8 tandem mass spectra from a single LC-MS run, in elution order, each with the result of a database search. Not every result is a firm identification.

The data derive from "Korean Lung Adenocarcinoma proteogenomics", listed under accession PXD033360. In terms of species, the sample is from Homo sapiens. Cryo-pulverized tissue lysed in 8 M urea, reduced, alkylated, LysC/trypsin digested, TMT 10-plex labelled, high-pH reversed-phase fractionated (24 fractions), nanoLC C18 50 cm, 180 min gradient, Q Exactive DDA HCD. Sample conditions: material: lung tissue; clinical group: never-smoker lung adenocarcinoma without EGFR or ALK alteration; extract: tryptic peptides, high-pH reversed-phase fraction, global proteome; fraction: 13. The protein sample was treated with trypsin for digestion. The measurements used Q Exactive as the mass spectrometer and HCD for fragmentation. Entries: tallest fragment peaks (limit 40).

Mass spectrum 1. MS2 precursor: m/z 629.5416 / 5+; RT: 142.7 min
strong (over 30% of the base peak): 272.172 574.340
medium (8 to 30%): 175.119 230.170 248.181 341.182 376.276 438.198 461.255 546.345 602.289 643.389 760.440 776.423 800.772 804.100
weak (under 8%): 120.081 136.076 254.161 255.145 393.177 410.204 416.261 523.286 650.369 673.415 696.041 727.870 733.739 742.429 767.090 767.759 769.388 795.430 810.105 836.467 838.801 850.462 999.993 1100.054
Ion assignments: y1 = 175.119, whole tag = 230.170, y2-H2O = 254.161, y2-NH3 = 255.145, y2 = 272.172, b3 = 461.255, a4 = 546.345, b4 = 574.340, y5 = 602.289, b5 = 673.415, b18+++ = 696.041, b19+++ = 733.739, b6-H2O = 742.429, b6 = 760.440, b20+++ = 776.423, b21+++ = 810.105, b15++ = 850.462
Match: (tmt)-SSGIVSLGVGDRNIDRTELQTITNDPR isolated at M+1 (0.90)
Modifications: a TMT 6/10/11-plex tag on the N-terminus | Intensity explained: 60% | From protein: Collagen alpha-3(VI) chain (COL6A3, P12111)

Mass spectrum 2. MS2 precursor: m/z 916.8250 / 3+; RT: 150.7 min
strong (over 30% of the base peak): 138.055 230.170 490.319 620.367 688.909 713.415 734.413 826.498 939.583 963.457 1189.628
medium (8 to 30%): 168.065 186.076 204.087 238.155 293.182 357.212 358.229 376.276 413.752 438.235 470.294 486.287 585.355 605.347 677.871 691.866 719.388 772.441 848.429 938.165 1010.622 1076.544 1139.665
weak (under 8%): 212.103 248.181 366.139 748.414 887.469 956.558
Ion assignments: whole tag = 230.170, b1 = 358.229, y1 = 376.276, b2 = 486.287, y2 = 490.319, b3 = 585.355, y3 = 605.347, b4 = 713.415, y4 = 719.388, b5 = 826.498, y5 = 848.429, b6 = 939.583, y6 = 963.457, b7 = 1010.622, y7 = 1076.544, b8 = 1139.665, y8 = 1189.628
Match: (tmt)-QQVQLLAEM(ox)C(cam)ILIDENDNK(tmt) (0.90)
Modifications: a TMT 6/10/11-plex tag on the N-terminus, oxidation on M9, carbamidomethylation on C10 and a TMT 6/10/11-plex tag on K19 | Mass error: +10.6 ppm | Intensity explained: 52% | From protein: Isopentenyl-diphosphate Delta-isomerase 1 (IDI1, Q13907)

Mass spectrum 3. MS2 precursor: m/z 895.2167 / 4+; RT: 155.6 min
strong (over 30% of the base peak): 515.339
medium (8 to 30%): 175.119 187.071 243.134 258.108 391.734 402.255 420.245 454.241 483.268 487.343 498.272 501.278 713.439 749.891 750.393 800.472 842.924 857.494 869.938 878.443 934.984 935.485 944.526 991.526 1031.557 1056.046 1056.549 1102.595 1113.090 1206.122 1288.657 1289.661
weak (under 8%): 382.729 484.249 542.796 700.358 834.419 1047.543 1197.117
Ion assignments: y1 = 175.119, int AGE = 258.108, b2 = 402.255, a3 = 487.343, b3 = 515.339, b5 = 713.439, b6 = 800.472, b7 = 857.494, b8 = 944.526, b9 = 1031.557, b10 = 1102.595, b12 = 1288.657, b12 isotope = 1289.661
Match: (tmt)-TALPTSGSSAGELELLAGEVPARSP(ox)GAFDMSGVR isolated at M+2 (0.50) / (tmt)-TALPTSGSSAGELELLAGEVPARSPGAFDM(ox)SGVR isolated at M+2 (0.35)
The doubt is over which residue is modified.
From protein: Epsin-1 (EPN1, Q9Y6I3)

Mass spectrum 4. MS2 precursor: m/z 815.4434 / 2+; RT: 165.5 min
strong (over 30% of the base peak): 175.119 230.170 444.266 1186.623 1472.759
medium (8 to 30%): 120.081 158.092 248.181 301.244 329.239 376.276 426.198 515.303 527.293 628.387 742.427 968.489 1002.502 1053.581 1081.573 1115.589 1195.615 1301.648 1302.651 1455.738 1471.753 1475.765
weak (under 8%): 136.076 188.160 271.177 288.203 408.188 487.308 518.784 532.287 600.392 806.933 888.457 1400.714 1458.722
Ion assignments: F immonium = 120.081, y1-NH3 = 158.092, y1 = 175.119, whole tag = 230.170, y2-NH3 = 271.177, y2 = 288.203, a1 = 301.244, b1 = 329.239, b2 = 444.266, a3 = 487.308, b3 = 515.303, y4-NH3 = 532.287, a4 = 600.392, b4 = 628.387, b5 = 742.427, p-NH3++ = 806.933, y7 = 888.457, b7 = 968.489, y8 = 1002.502, a8 = 1053.581, b8 = 1081.573, y9 = 1115.589, y10 = 1186.623, b9 = 1195.615, y11 = 1301.648, y11 isotope = 1302.651
Match: (tmt)-VDALND(-h2o)EINFLR (0.55) / (tmt)-VDALNDE(-h2o)INFLR (0.30)
The doubt is over which residue is modified.
From protein: Keratin, type II cytoskeletal 7 (KRT7, P08729)

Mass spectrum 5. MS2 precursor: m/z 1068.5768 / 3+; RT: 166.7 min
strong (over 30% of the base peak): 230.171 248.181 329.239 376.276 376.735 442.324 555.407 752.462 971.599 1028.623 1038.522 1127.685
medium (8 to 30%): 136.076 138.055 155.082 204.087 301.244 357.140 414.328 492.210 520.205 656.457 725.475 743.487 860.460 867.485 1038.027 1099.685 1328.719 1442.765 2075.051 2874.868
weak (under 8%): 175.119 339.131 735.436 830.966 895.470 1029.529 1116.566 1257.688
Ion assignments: Y immonium = 136.076, int PG = 155.082, whole tag = 230.171, a1 = 301.244, b1 = 329.239, int PGSD = 357.140, y1 = 376.276, y4++ = 376.735, a2 = 414.328, b2 = 442.324, int PGSDY = 520.205, b3 = 555.407, b4 = 656.457, b5-H2O = 725.475, y4-NH3 = 735.436, b5 = 743.487, y4 = 752.462, y5 = 867.485, b7 = 971.599, b8 = 1028.623, y16++ = 1038.027, y16++ isotope = 1038.522, b9 = 1127.685, y8 = 1257.688, y9 = 1328.719, y10 = 1442.765, y16 = 2075.051
Match: (tmt)-VILTSIDGVPGSDYINANYIDGYRK(tmt) isolated at M+2 (0.90) / (tmt)-VILTSIDGVPGSDYIN(deam)ANYIDGYRK(tmt) isolated at M+1 (0.05)
A deamidated peptide is hard to tell from a heavier isotope of the unmodified one.
Modifications: a TMT 6/10/11-plex tag on the N-terminus and a TMT 6/10/11-plex tag on K25 | Intensity explained: 84% | From protein: Receptor-type tyrosine-protein phosphatase F (PTPRF, P10586)

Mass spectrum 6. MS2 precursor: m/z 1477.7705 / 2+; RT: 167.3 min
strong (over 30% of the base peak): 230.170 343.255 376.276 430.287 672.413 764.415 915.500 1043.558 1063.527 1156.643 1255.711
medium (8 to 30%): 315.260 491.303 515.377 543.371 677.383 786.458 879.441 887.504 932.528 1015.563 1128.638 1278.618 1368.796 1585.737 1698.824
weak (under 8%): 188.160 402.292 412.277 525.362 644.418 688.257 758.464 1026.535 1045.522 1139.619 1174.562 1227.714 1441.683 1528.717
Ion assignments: whole tag = 230.170, a1 = 315.260, b1 = 343.255, y1 = 376.276, a2 = 402.292, b2-H2O = 412.277, b2 = 430.287, y2 = 491.303, a3 = 515.377, b3-H2O = 525.362, b3 = 543.371, a4 = 644.418, b4 = 672.413, y3 = 677.383, int PSDSWD = 688.257, a5 = 758.464, y4 = 764.415, b5 = 786.458, y5 = 879.441, a6 = 887.504, b6 = 915.500, a7 = 1015.563, b7-NH3 = 1026.535, b7 = 1043.558, y7-H2O = 1045.522, y7 = 1063.527, b8-NH3 = 1139.619, b8 = 1156.643, y8-NH3 = 1174.562, a9 = 1227.714, b9 = 1255.711, y9 = 1278.618, b10 = 1368.796, y10 = 1441.683, y11 = 1528.717, y12 = 1585.737, y13 = 1698.824
Match: (tmt)-ISIENEQLVIGSYSQPSDSWDK(tmt) isolated at M+1 (0.99)
Modifications: a TMT 6/10/11-plex tag on the N-terminus and a TMT 6/10/11-plex tag on K22 | Intensity explained: 97% | From protein: Twinfilin-1 (TWF1, Q12792)

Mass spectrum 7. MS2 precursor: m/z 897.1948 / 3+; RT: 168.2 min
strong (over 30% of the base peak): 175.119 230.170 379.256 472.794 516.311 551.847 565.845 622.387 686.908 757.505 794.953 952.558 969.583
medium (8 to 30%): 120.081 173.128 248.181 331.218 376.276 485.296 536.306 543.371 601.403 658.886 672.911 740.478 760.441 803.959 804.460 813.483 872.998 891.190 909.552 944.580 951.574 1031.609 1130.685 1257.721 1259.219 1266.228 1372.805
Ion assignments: F immonium = 120.081, y1 = 175.119, whole tag = 230.170, y2 = 331.218, y6++ = 379.256, b4++ = 472.794, y8++ = 485.296, b5++ = 516.311, b6++ = 565.845, b7++ = 622.387, y11++ = 658.886, b8++ = 686.908, y6-NH3 = 740.478, y6 = 757.505, b9++ = 760.441, b10-H2O++ = 794.953, b10++ = 803.959, b10++ isotope = 804.460, y15++ = 872.998, p-NH3+++ = 891.190, b4 = 944.580, y8-H2O = 951.574, y8-NH3 = 952.558, y8 = 969.583, b5 = 1031.609, b6 = 1130.685, b8 = 1372.805
Match: (tmt)-EK(tmt)LDSVIEFSIPDSLLIRR isolated at M+1 (0.98)
Modifications: a TMT 6/10/11-plex tag on the N-terminus and a TMT 6/10/11-plex tag on K2 | Intensity explained: 81% | From protein: Adenylate kinase 2, mitochondrial (AK2, P54819)

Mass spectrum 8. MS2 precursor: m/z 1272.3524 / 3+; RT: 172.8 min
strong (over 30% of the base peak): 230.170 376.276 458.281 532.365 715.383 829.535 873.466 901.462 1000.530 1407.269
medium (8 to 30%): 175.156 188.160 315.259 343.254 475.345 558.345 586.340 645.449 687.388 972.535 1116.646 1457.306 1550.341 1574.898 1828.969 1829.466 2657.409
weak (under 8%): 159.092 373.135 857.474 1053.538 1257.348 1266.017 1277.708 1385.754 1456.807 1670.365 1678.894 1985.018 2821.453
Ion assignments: W immonium = 159.092, whole tag = 230.170, a1 = 315.259, b1 = 343.254, int DQE = 373.135, y1 = 376.276, b2 = 458.281, y2 = 475.345, y3 = 532.365, a3 = 558.345, b3 = 586.340, y4 = 645.449, a4 = 687.388, b4 = 715.383, y6 = 829.535, a5 = 873.466, b5 = 901.462, a6 = 972.535, b6 = 1000.530, y9 = 1116.646, p-NH3+++ = 1266.017, y24++ = 1407.269, y25++ = 1456.807, y25++ isotope = 1457.306, y13 = 1574.898
Match: (tmt)-LDQEWVPYSTSASLYIRPTFIGTEPSLGVK(tmt) isolated at M+2 (0.90)
Modifications: a TMT 6/10/11-plex tag on the N-terminus and a TMT 6/10/11-plex tag on K30 | Intensity explained: 87% | From protein: Branched-chain-amino-acid aminotransferase, cytosolic (BCAT1, P54687)